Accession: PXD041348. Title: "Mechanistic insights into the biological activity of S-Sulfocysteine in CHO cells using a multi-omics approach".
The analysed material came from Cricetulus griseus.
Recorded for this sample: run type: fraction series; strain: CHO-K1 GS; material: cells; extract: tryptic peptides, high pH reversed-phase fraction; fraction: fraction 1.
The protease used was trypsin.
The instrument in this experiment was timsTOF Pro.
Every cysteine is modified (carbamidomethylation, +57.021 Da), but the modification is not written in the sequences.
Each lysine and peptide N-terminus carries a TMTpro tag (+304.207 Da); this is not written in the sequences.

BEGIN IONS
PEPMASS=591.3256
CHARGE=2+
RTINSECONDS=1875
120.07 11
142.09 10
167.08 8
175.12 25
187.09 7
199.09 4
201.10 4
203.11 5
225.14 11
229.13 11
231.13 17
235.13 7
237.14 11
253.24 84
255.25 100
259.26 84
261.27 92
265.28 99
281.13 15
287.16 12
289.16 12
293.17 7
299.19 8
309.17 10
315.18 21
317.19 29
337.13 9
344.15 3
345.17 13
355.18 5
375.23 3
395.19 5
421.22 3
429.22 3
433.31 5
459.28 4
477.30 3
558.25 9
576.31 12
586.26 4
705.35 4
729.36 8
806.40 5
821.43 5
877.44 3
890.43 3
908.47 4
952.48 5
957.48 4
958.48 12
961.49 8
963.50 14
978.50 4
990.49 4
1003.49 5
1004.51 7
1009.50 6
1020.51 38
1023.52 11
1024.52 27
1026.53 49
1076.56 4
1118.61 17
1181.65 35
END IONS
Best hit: ATEGTGSVR
Posterior probability: 90%
Formula: C42[13C]7H85N13[15N]2O18 | Precursor error: -0.5 ppm | Matched intensity: 9% | Bonds covered: 6 of 8 | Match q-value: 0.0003 | Protein: E3 UFM1-protein ligase 1 (Ufl1, A0A8C2LM00) | Taxon: Cricetulus griseus | Measured neutral mass: 1180.637 Da | Stretches of unproven order: G4-G6
Peaks accounted for: 175.12 = y(1), 576.31 = y(6), 705.35 = y(7), 806.40 = y(8), 477.30 = b(2), 821.43 = b(6), 908.47 = b(7), 395.19 = y(8)-17^2, 1181.65 = precursor